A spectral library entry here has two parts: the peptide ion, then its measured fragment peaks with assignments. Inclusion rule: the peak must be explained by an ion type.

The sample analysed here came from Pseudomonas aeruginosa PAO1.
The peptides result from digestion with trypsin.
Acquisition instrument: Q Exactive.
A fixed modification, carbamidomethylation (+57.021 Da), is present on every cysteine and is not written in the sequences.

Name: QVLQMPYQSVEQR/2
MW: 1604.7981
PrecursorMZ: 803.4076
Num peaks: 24
175.119 106 y1
200.139 220 a2
210.123 41 b2-18
211.108 24 b2-17
228.134 192 b2
242.150 167 internal-LQ
303.176 85 y2
323.207 35 b3-18
324.192 98 b3-17
341.217 190 b3
451.266 74 b4-18
452.249 122 b4-17
469.276 37 b4
503.755 32 y8^2
583.289 77 b5-17
618.320 90 y5
746.384 26 y6
794.401 129 precursor-18^2
909.446 26 y7
1006.494 999 y8
1137.536 282 y9
1248.579 30 y10-17
1265.591 181 y10
1378.673 201 y11
Conf.: 0.99

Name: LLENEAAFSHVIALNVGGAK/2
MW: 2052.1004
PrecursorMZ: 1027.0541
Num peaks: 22
147.112 199 y1
199.178 153 a2
227.175 301 b2
332.191 942 y4
431.260 238 y5
545.305 935 y6
599.304 235 b5
658.387 260 y7
727.912 220 y15^2
729.426 866 y8
842.511 912 y9
849.447 472 y17^2
941.579 276 y10
1018.531 908 precursor-17^2
1078.636 220 y11
1165.669 999 y12
1211.612 672 b11
1312.725 810 y13
1324.695 513 b12
1383.786 791 y14
1395.721 311 b13
1454.796 623 y15
Conf.: 0.99

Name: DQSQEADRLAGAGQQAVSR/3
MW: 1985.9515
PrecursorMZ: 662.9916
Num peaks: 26
175.119 103 y1
200.103 24 internal-QA
216.098 43 a2
226.082 79 b2-18
227.066 170 b2-17
244.092 302 b2
262.151 89 y2
313.111 23 b3-18
331.125 28 b3
432.256 81 y4
465.698 26 b8^2
560.314 122 y5
607.342 93 y12^2
664.860 35 y13^2
700.374 247 y14^2
745.390 189 y7
755.882 26 y15-18^2
756.382 27 y15-17^2
764.893 235 y15^2
816.432 34 y8
820.417 103 y16-17^2
828.926 228 y16^2
863.433 29 y17-18^2
863.933 71 y17-17^2
872.440 999 y17^2
944.491 86 y10
Conf.: 0.99

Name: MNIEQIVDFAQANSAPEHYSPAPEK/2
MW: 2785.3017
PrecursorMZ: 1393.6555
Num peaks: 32
246.092 414 b2
331.177 70 a3
359.173 236 b3
373.208 602 y3
488.214 284 b4
541.299 490 y5
599.249 132 b5-17
616.273 513 b5
628.328 370 y6
712.334 271 b6-17
729.361 457 b6
791.391 262 y7
828.422 124 b7
928.453 134 y8
943.449 142 b8
1073.500 87 b9-17
1154.544 999 y10
1225.583 378 y11
1312.607 134 y12
1385.154 133 precursor-17^2
1426.671 545 y13
1497.686 485 y14
1608.735 278 y15-17
1625.759 298 y15
1696.780 544 y16
1843.839 454 y17
1941.892 115 y18-17
1958.875 692 y18
2040.944 87 y19-17
2057.986 585 y19
2246.011 88 b20
2414.099 88 b22
Conf.: 0.99

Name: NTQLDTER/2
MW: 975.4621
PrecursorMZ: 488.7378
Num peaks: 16
74.061 137 immonium T
84.045 147 immonium E-18
86.097 587 immonium L/I
87.056 112 a1
88.040 175 immonium D
101.071 451 immonium Q
112.087 98 immonium R-17
175.119 999 y1
188.104 325 a2
216.098 309 b2
230.112 95 internal-TQ
327.128 125 b3-17
405.210 425 y3
520.238 567 y4
633.324 697 y5
761.378 440 y6
Conf.: 0.99